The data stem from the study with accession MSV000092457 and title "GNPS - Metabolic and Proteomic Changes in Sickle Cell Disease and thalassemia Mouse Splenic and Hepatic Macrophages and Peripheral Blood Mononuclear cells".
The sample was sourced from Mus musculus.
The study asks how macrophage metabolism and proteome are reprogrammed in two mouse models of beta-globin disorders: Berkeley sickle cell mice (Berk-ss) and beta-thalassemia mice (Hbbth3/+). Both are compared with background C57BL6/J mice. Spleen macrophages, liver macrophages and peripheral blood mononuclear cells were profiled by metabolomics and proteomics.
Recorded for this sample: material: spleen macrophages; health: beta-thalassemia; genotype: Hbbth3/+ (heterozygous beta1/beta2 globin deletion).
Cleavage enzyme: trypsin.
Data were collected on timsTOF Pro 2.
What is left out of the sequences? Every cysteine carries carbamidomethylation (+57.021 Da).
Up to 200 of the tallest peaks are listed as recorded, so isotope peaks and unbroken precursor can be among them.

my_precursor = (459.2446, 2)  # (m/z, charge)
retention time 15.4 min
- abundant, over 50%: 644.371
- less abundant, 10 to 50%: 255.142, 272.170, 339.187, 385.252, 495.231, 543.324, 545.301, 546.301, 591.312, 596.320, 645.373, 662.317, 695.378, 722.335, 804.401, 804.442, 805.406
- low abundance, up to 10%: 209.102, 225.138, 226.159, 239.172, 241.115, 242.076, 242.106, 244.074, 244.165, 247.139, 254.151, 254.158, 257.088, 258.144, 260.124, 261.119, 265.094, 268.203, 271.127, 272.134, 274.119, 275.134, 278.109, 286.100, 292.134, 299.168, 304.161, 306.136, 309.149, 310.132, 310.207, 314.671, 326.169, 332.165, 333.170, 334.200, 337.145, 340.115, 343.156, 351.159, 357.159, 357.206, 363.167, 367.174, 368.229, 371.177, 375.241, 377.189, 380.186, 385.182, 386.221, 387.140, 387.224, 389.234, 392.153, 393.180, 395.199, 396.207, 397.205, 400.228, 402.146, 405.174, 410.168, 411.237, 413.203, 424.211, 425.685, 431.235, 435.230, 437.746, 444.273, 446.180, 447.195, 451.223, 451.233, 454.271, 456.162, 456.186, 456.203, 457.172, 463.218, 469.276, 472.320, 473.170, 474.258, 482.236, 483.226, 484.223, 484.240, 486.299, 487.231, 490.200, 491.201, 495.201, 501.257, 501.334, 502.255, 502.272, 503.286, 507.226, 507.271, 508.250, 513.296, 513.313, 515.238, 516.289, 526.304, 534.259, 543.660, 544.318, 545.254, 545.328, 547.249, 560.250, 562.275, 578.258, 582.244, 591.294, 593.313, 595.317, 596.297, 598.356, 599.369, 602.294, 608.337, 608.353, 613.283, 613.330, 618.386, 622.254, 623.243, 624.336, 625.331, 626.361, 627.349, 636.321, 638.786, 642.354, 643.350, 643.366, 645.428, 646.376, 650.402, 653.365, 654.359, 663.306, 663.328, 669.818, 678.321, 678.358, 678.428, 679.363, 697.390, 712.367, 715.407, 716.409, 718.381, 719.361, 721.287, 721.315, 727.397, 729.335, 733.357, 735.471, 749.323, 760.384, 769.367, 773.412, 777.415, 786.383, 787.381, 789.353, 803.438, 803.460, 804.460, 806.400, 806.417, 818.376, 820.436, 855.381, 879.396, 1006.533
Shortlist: {"LCTGTLPR": 0.99}
Mods: only the fixed ones; Chemical formula: C38H68N12O12S; Calculated mass: 916.4800 Da; Precursor mass error: -5.9 ppm; Explained intensity: 28%; Bond coverage: 6 of 7; Protein match: Mast cell protease 8 (Mcpt8, P43430); Residues: 218-225; Species: Mus musculus; Observed mass: 916.475 Da
Identified fragments: 254.158 -> y2-18 | 255.142 -> y2-17 | 260.124 -> int TGT | 272.170 -> y2 | 274.119 -> b2 | 357.159 -> b3-18 | 368.229 -> y3-17 | 385.252 -> y3 | 469.276 -> y4-17 | 486.299 -> y4 | 526.304 -> y5-17 | 543.324 -> y5 | 626.361 -> y6-18 | 627.349 -> y6-17 | 644.371 -> y6 | 645.373 -> y6 isotope | 646.376 -> y6 2nd isotope | 786.383 -> y7-18 | 787.381 -> y7-17 | 804.401 -> y7 | 805.406 -> y7 isotope | 806.417 -> y7 2nd isotope